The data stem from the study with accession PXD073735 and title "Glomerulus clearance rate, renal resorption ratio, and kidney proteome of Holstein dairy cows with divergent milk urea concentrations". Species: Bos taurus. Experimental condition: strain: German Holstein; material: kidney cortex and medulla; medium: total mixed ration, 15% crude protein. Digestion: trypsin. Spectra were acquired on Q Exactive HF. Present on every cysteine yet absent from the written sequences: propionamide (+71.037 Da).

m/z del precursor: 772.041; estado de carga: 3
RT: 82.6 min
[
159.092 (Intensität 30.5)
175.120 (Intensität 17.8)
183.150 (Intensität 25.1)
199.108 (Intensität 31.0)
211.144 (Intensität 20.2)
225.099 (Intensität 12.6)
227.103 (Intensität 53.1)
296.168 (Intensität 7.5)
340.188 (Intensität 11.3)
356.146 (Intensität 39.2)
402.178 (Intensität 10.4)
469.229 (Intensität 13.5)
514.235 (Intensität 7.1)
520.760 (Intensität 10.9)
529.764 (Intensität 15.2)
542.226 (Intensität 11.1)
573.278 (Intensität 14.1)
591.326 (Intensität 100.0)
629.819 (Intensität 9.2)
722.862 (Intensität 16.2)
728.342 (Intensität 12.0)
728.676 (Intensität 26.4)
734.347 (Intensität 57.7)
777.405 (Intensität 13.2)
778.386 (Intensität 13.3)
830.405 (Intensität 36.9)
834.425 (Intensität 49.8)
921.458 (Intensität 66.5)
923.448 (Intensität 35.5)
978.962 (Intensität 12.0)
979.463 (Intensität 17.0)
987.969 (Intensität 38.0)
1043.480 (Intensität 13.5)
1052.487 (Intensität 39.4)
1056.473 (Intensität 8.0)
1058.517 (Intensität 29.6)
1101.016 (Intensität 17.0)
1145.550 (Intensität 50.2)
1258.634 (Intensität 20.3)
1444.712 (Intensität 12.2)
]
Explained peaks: 175.120: y1 +R, 591.326: y5, 296.168: y5^2, 777.405: y6 +W, 834.425: y7 +G, 921.458: y8 +S, 1058.517: y9 +H, 529.764: y9^2, 1145.550: y10 +S, 573.278: y10^2, 1258.634: y11 +L, 629.819: y11^2, 1444.712: y12 +W, 722.862: y12^2, 830.405: y14^2 +SQ, 923.448: y15^2 +W, 987.969: y16^2 +E, 1052.487: y17^2 +E, 1101.016: y18^2 +P, 734.347: y18^3, 211.144: b2 +LP, 340.188: b3 +E, 469.229: b4 +E, 1056.473: b8, 520.760: y9-18^2, 978.962: y16-18^2, 979.463: y16-17^2, 1043.480: y17-18^2, 183.150: a2, 199.108: int(PE-28), 225.099: int(SH), 227.103: int(PE), 356.146: int(PEE), 402.178: int(WSQ), 542.226: int(PEEW), 159.092: immonium W
Proposed peptide: LPEEWSQWLSHSGWPGYVR 99%
Molecular formula: C109H148N28O29
Monoisotopic mass: 2313.0967 Da
Bond coverage: 14 of 18
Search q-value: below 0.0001
From protein: Heat shock protein beta-1 (HSPB1, Q3T149)
Location: 39-57
Measured neutral mass: 2313.101 Da
Order not fixed by the main ion series: S6-Q7, P15-V18